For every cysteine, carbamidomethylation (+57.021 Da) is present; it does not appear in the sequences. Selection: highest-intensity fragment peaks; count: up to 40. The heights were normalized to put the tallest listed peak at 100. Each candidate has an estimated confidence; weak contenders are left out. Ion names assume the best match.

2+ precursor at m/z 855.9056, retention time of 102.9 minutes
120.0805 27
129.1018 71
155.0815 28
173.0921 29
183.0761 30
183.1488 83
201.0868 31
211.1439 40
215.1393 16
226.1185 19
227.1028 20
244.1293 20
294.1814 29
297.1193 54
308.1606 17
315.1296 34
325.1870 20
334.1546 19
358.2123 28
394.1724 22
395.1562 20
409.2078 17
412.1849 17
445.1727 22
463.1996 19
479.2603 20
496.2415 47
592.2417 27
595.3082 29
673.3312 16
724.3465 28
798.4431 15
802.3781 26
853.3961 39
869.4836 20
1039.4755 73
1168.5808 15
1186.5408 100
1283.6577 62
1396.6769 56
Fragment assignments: {"y2": 294.1814, "y3": 409.2078, "y4": 496.2415, "y5": 595.3082, "y6": 724.3465, "y7": 853.3961, "y8": 1039.4755, "y9": 1186.5408, "y11": 1396.6769, "b2": 201.0868, "b3": 315.1296, "b4": 412.1849, "b2-H2O": 183.0761, "b3-H2O": 297.1193, "b4-H2O": 394.1724, "b4-NH3": 395.1562, "a2": 173.0921, "internal PI-CO": 183.1488, "internal PI": 211.1439, "internal DK": 244.1293, "internal NPI": 325.1870, "internal FW": 334.1546, "internal PIF": 358.2123, "internal WEE": 445.1727, "internal FWE": 463.1996, "internal FWEE": 592.2417, "internal PIFWE": 673.3312, "internal PIFWEE": 802.3781, "Imm-F": 120.0805}
Rank 1: EANPIFWEEVSDKF
Certainty: 99%
Mods: none | Monoisotopic mass: 1709.7937 Da | Precursor error: +1.7 ppm | Cleavages seen: 11 of 13 | Source protein: Sarcosine dehydrogenase, mitochondrial (SARDH, Q9UL12) | Taxon: Homo sapiens | Neutral mass: 1709.797 Da | Order not fixed by the main ion series: E1-A2, K13-F14

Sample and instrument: The sample material stems from Homo sapiens. The study determines cryo-EM structures of assembled TDP-43 filaments from prefrontal cortex of individuals with type A FTLD-TDP. Mass spectrometry of the sarkosyl-insoluble, pronase-treated filament fraction was used to identify post-translational modifications of assembled TDP-43. The two runs are STAGE-tip fractions of chymotryptic digests; there is no control group. Proteins were proteolysed with chymotrypsin. Instrument = Orbitrap Eclipse; fragmentation = HCD.